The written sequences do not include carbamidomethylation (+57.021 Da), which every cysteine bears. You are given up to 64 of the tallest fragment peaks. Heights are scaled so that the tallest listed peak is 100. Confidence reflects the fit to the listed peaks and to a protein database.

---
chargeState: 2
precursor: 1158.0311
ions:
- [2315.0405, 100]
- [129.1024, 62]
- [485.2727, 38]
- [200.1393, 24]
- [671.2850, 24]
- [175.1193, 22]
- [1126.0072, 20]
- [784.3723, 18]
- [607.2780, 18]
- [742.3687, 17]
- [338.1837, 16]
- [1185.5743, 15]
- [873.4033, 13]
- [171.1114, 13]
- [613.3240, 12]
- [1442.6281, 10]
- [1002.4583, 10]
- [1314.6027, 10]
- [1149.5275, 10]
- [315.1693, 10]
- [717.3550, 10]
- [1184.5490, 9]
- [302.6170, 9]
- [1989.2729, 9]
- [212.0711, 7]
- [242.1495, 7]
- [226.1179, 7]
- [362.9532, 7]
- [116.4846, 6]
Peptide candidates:
* GLAKDGAEMEEGTLEIGM[Oxidation]EYR | firm, 99%
Mods: oxidation on M18
Chemical formula: C96H155N25O37S2
Error: +0.8 ppm
Backbone bonds with an ion: 12 of 20
Taxon: Brachypodium distachyon
Neutral mass: 2314.048 Da
Stretches of unproven order: G1-L2, K4-D5, G6-A7, G12-E15, G17-E19
Assignments:
2315.0405 prec
485.2727 b5
200.1393 int(AK)
671.2850 y5
175.1193 y1
784.3723 y6
607.2780 y5-CH4SO
742.3687 b8
338.1837 y2
873.4033 b9
171.1114 b2
613.3240 b7
1442.6281 y12
1002.4583 b10
1149.5275 prec-NH3^2
1184.5490 y10
242.1495 b3

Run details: Taxonomy: Brachypodium distachyon. Digestion enzyme: trypsin. Source instrument: Q Exactive HF. Fragment m/z values are singly charged equivalents where a charge could be assigned, and as recorded otherwise.